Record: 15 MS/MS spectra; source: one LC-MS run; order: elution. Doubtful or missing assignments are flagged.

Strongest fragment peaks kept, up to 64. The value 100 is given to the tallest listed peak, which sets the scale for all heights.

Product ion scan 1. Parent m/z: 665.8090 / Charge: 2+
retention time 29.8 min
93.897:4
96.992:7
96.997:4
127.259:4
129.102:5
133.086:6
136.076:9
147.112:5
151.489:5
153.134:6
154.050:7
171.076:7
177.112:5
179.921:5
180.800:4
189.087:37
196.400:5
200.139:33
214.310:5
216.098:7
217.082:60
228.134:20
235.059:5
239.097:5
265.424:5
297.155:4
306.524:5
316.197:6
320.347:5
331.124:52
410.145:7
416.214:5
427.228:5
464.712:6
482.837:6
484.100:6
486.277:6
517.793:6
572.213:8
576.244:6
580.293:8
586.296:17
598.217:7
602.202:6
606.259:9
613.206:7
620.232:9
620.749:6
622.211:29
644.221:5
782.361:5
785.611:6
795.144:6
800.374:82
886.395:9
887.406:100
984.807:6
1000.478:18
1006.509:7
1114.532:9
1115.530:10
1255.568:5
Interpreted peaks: y1 +K[+6.0201] at 153.134, y2 +Y at 316.197, y6 at 800.374, y7 +S at 887.406, y8 +I at 1000.478, y9 +N at 1114.532, b2 +SE at 217.082, b3 +N at 331.124, y3-H2O at 427.228, y6-H2O at 782.361, a2 at 189.087, internal-NI-CO at 200.139, internal-NI at 228.134, immonium Y at 136.076, y9 iso1 at 1115.530
Leading candidate: SENISPEEEYK[+6.0201]
Match confidence: 99%
Next best: n/a

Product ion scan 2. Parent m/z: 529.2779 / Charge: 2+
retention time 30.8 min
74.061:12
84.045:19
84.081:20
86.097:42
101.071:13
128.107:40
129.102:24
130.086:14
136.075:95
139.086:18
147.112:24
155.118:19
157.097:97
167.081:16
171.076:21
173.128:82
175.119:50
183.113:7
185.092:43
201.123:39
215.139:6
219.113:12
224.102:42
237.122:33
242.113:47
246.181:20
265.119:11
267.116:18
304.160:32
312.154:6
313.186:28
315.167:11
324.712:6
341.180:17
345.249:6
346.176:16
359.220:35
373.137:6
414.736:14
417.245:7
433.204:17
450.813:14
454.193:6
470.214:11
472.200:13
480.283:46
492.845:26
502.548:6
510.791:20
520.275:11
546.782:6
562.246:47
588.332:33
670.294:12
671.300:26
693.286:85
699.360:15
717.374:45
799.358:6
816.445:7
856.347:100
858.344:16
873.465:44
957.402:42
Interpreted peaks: y1 +K at 147.112, y2 +V at 246.181, y3 +V at 345.249, y6 +GAD at 588.332, y7 +E at 717.374, y8 +V at 816.445, y9 +G at 873.465, b2 +[+26.0157]-AS at 185.092, b3 +G at 242.113, b4 +V at 341.180, y1-H2O at 129.102, y1-NH3 at 130.086, y7-H2O at 699.360, b2-H2O at 167.081, b3-H2O at 224.102, a2 at 157.097, a4 at 313.186, p-H2O 2+ at 520.275, internal-EGAD at 373.137, immonium E-H2O at 84.045, immonium K-NH3 at 84.081
Leading candidate: [+26.0157]-ASGVEGADVVK
Match confidence: 90%
Next best: n/a

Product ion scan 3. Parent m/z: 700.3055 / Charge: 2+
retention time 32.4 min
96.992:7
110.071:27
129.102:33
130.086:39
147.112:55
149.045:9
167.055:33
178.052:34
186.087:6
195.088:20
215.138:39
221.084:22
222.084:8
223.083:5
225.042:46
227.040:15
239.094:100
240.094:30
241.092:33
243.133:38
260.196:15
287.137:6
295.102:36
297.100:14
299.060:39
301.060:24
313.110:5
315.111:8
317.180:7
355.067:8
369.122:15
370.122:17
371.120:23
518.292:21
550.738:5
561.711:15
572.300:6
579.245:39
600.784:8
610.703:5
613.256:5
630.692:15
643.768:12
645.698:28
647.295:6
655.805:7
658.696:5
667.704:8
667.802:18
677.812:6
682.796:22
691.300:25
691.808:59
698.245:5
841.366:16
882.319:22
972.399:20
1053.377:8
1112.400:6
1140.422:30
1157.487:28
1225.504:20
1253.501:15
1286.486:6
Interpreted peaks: y1 +K at 147.112, y2 +I at 260.196, y5 +GNS at 518.292, y8 +GE[+21.9819]D at 841.366, y9 +M at 972.399, y10 2+ +Q at 550.738, y11 +G at 1157.487, y11 2+ at 579.245, y12 2+ +E at 643.768, b2 +LE at 243.133, b8 at 882.319, b10 +GN at 1053.377, b11 +S at 1140.422, b12 +I at 1253.501, y1-H2O at 129.102, y1-NH3 at 130.086, a2 at 215.138, a12 at 1225.504, p-H2O 2+ at 691.300
Leading candidate: LEGQMGEDGNSIK, carrying a sodium ion in place of a proton (+21.982 Da) at an undetermined site
Match confidence: 90%
Next best: n/a

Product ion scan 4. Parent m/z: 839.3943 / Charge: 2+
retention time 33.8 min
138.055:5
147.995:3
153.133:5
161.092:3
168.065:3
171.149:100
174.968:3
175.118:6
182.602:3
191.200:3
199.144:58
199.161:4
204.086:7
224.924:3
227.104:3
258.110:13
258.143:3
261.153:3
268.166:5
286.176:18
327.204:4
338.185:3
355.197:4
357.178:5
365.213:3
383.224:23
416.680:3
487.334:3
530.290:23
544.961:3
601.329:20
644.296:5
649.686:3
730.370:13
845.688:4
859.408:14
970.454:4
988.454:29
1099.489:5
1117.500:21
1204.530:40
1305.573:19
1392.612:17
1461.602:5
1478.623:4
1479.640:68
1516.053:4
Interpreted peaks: y1 +K[+6.0201] at 153.133, y3 +TE at 383.224, y4 +F at 530.290, y5 +A at 601.329, y6 +E at 730.370, y7 +E at 859.408, y8 +E at 988.454, y9 +E at 1117.500, y10 +S at 1204.530, y11 +T at 1305.573, y12 +S at 1392.612, y13 +S at 1479.640, b2 +VV at 199.144, b3 +S at 286.176, y3-H2O at 365.213, y9-H2O at 1099.489, b3-H2O at 268.166, b4-H2O at 355.197, a2 at 171.149
Leading candidate: VVSSTSEEEEAFTEK[+6.0201]
Match confidence: 99%
Next best: n/a

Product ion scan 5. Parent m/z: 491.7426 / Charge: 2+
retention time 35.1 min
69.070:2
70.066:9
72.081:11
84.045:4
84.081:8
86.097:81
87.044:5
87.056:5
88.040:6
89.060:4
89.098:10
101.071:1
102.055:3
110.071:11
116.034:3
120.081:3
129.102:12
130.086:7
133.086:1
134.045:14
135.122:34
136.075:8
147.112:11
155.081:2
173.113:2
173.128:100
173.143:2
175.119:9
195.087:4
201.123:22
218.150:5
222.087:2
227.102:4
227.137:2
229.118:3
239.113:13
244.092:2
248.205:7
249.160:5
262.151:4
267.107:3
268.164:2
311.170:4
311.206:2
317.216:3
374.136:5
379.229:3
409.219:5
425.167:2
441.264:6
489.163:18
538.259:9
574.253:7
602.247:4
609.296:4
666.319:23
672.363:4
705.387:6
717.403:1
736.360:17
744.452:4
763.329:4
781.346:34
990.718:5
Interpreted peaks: y1 +D at 134.045, b2 +K[+6.0201]L at 248.205, b5 2+ +PEM[+15.9949] at 311.170, b6 +D at 736.360, y1-H2O at 116.034, y2-H2O at 229.118, b6-CH4SO at 672.363, internal-PEM[+15.9949] at 374.136, internal-PEM[+15.9949]D at 489.163, internal-PEM[+15.9949]DI at 602.247, immonium P at 70.066, immonium E-H2O at 84.045, immonium L/I at 86.097, immonium D at 88.040, immonium E at 102.055
Leading candidate: K[+6.0201]LPEM[+15.9949]DID
Match confidence: 45%
Next best: another sequence or form [55%]

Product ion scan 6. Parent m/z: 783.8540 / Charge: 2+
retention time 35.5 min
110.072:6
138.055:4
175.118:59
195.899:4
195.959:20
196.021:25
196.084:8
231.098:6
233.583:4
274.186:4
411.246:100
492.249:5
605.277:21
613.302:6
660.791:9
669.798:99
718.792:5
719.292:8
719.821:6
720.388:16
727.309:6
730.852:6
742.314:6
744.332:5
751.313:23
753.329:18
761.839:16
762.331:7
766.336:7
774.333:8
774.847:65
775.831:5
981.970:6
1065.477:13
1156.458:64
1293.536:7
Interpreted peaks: no ion series assigned
Leading candidate: no reliable match

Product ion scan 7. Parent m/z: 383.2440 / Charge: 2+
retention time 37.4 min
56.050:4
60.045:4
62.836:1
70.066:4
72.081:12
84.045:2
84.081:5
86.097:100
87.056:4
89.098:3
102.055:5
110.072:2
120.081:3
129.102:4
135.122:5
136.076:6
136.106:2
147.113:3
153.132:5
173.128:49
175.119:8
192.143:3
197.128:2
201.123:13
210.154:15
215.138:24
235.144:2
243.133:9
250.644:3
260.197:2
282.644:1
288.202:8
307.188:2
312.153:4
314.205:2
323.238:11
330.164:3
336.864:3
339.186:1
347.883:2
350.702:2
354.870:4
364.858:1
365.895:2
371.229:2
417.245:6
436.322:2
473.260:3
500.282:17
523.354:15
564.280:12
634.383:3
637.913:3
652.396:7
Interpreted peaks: y1 +K[+6.0201] at 153.132, y2 +G at 210.154, y3 +L at 323.238, y4 +L at 436.322, y5 +S at 523.354, y6 +E at 652.396, b2 +LE at 243.133, b3 +S at 330.164, y1-H2O at 135.122, y1-NH3 at 136.106, y2-H2O at 192.143, y6-H2O at 634.383, b3-H2O at 312.153, a2 at 215.138, internal-SL-CO at 173.128, internal-SL at 201.123, internal-SLL at 314.205, internal-SLLG at 371.229, immonium S at 60.045, immonium E-H2O at 84.045, immonium L/I at 86.097, immonium E at 102.055
Leading candidate: LESLLGK[+6.0201]
Match confidence: 99%
Next best: n/a

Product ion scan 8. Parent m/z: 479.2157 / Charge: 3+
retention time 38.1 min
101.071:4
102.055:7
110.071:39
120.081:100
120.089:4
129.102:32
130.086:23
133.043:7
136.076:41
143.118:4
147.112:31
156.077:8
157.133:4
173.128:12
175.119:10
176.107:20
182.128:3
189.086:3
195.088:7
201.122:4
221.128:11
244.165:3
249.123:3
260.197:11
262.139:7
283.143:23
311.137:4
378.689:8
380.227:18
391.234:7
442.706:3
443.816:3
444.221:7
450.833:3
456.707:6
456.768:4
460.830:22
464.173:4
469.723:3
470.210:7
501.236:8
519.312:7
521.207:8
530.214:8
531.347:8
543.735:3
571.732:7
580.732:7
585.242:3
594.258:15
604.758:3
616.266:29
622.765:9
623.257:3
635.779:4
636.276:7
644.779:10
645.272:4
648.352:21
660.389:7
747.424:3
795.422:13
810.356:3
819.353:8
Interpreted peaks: y1 +K at 147.112, y2 +D at 262.139, y10 2+ at 543.735, y11 2+ +T at 594.258, y12 2+ +T at 644.779, b2 +FT at 249.123, y1-H2O at 129.102, y1-NH3 at 130.086, y12-H2O 2+ at 635.779, a2 at 221.128, immonium E at 102.055, immonium F at 120.081
Leading candidate: FTTSDVAAIETDK with a calcium ion in place of two protons (+37.947 Da); the site is not settled
Match confidence: 30%
Next best: another sequence or form [70%]

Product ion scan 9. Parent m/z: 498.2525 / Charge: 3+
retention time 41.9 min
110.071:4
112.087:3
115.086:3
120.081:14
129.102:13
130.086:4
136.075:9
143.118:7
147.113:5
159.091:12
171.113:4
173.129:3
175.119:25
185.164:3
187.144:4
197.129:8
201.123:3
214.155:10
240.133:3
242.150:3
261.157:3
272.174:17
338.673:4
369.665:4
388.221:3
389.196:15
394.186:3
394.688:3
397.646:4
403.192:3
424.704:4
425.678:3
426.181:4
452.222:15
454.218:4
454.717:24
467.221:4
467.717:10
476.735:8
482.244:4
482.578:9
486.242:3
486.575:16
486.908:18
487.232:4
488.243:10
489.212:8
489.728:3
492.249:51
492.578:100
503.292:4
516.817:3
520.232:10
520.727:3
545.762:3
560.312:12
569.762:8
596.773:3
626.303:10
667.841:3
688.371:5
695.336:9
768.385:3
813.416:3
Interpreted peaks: y1 +R at 175.119, y5 at 503.292, y6 +G at 560.312, y7 +Q at 688.371, y10 2+ +PSE[+37.9469] at 520.232, y11 2+ +V at 569.762, y12 2+ +I at 626.303, b2 +QL at 242.150, a2 at 214.155, p-H2O 3+ at 492.249, p-NH3 3+ at 492.578, internal-LS-CO at 173.129, internal-VP at 197.129, internal-LS at 201.123, immonium R-NH3 at 112.087
Leading candidate: QLIVPSEQGGALSR and a calcium ion in place of two protons (+37.947 Da), position not fixed by the fragments
Match confidence: 90%
Next best: n/a

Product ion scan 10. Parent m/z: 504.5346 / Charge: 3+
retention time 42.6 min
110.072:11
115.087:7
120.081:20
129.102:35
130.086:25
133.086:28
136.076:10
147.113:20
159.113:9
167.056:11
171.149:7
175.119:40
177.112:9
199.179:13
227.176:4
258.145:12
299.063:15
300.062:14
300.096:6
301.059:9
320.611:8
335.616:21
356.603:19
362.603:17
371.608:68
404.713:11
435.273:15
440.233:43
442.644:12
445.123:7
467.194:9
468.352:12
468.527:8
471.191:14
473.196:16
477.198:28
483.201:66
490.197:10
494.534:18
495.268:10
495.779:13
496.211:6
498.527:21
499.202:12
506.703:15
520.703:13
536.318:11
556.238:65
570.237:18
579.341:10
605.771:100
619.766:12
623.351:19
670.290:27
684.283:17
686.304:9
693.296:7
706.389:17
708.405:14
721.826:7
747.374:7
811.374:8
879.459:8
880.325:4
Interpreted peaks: y1 +R at 175.119, y3 +FI at 435.273, y4 +T at 536.318, y5 +S at 623.351, b7 2+ at 371.608, b8 2+ +M[+15.9949] at 445.123, y6-CH4SO at 706.389, b7-H2O 2+ at 362.603, p-CH4SO 3+ at 483.201, p-H2O 3+ at 498.527, immonium H at 110.072, immonium F at 120.081, immonium Y at 136.076
Leading candidate: SGSHGYDM[+15.9949]STFIR with a calcium ion in place of two protons (+37.947 Da) (unlocalised)
Match confidence: 90%
Next best: n/a

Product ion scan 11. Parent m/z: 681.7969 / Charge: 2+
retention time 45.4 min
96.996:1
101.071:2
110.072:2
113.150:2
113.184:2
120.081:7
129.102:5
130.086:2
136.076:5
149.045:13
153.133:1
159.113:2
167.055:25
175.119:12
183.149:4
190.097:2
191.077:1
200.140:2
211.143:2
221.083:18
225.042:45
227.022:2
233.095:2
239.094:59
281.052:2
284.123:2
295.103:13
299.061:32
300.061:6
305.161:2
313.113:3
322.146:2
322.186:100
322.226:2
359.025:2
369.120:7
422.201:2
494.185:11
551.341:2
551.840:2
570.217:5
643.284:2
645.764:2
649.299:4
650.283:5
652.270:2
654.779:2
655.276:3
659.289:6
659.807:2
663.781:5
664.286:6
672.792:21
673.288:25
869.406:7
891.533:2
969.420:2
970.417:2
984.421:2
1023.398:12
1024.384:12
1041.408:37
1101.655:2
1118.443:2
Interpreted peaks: no ion series assigned
Leading candidate: none found

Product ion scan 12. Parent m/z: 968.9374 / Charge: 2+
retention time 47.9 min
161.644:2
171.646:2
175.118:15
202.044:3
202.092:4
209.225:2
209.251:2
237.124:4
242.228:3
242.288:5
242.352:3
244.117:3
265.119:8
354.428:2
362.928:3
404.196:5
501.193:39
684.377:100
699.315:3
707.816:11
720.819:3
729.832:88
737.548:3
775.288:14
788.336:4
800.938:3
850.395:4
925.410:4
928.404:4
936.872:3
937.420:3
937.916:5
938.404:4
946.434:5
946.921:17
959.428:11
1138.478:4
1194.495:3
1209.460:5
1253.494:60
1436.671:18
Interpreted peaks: no ion series assigned
Leading candidate: no confident match

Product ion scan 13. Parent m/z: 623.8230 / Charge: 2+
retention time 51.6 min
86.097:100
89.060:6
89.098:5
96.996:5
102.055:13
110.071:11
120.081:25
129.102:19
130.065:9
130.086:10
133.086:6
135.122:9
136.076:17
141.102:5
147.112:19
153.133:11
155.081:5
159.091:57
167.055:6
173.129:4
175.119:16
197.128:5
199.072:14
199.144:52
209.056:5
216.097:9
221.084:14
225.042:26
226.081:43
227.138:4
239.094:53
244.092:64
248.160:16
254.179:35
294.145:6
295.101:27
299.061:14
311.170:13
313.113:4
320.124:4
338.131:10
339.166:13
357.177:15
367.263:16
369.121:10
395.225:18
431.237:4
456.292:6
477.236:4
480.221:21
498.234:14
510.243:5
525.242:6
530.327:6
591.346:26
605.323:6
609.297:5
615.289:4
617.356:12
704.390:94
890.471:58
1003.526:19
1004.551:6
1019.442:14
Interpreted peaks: y1 +K[+6.0201] at 153.133, y2 +T at 254.179, y3 +L at 367.263, y4 +Y at 530.327, y5 +S at 617.356, y6 +S at 704.390, y7 +W at 890.471, b2 +EN at 244.092, b3 +L at 357.177, y1-H2O at 135.122, b2-H2O at 226.081, b3-H2O at 339.166, b4-H2O at 525.242, a1 at 102.055, a2 at 216.097, internal-SSY-H2O at 320.124, internal-SSY at 338.131, immonium L/I at 86.097, immonium Y at 136.076, immonium W at 159.091
Leading candidate: ENLWSSYLTK[+6.0201]
Match confidence: 99%
Next best: n/a

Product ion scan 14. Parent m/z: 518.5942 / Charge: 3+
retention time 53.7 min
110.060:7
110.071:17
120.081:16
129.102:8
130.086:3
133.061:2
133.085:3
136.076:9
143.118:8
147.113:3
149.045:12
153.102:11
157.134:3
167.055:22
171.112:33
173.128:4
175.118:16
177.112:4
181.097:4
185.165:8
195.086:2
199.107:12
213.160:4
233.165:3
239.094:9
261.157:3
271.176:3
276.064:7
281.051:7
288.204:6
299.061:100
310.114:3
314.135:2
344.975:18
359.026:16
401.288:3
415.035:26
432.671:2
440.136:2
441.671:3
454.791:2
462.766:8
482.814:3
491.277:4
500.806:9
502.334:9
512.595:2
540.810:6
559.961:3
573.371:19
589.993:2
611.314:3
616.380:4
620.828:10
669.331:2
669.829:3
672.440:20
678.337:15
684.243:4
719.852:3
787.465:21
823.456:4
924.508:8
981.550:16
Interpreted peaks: y1 +R at 175.118, y2 +L at 288.204, y3 +L at 401.288, y4 +T at 502.334, y5 +A at 573.371, y6 +V at 672.440, y7 +D at 787.465, y8 2+ +H at 462.766, y9 +G at 981.550, y9 2+ at 491.277, y10 2+ +V at 540.810, y11 2+ +C[+57.0215] at 620.828, y12 2+ +D at 678.337, b2 +[+26.0157]-AT at 199.107, b3 +D at 314.135, b8 2+ at 441.671, y2-NH3 at 271.176, y12-H2O 2+ at 669.331, y12-NH3 2+ at 669.829, y13-H2O 2+ at 719.852, b2-H2O at 181.097, b8-H2O 2+ at 432.671, a2 at 171.112, p-H2O 3+ at 512.595, internal-GH at 195.086, internal-DC[+57.0215] at 276.064, internal-GHD at 310.114, immonium H at 110.071
Leading candidate: [+26.0157]-ATDC[+57.0215]VGHDVATLLR
Match confidence: 85%
Next best: another sequence or form [15%]

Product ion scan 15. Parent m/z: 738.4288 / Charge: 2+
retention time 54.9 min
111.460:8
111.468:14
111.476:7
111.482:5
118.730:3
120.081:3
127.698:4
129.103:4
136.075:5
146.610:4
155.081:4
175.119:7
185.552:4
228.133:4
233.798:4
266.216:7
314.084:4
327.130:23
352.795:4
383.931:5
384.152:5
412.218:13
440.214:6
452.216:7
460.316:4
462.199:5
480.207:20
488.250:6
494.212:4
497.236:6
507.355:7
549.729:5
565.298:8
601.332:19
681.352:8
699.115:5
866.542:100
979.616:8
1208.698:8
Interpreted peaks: y2 +LK[+6.0201] at 266.216, y4 +QI at 507.355, y7 +PYV at 866.542, y8 +L at 979.616, y10 +DN at 1208.698, b5 at 497.236, b5-NH3 at 480.207, internal-GP at 155.081, internal-NL at 228.133, internal-PDN at 327.130, internal-GPDN at 384.152, internal-PDNL at 440.214, internal-NLPY at 488.250, internal-PYVQI at 601.332, immonium Y at 136.075
Leading candidate: IGPDNLPYVQILK[+6.0201]
Match confidence: 80%
Next best: another sequence or form [20%]

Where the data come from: Sample organism: Mus musculus. Mice fed 13C6-lysine diet for 6-8 days; tissue fractionated, proteins detergent-extracted, SDS-PAGE, 16 gel slices in-gel trypsin digested; nanoLC C18 120 min gradient, Q Exactive Plus DDA HCD; SILAM turnover and label-free quantification in MaxQuant. Conditions of this sample: medium: heavy lysine (13C6-lysine) diet. Enzymatic digestion was performed using trypsin. Fragmentation used: HCD.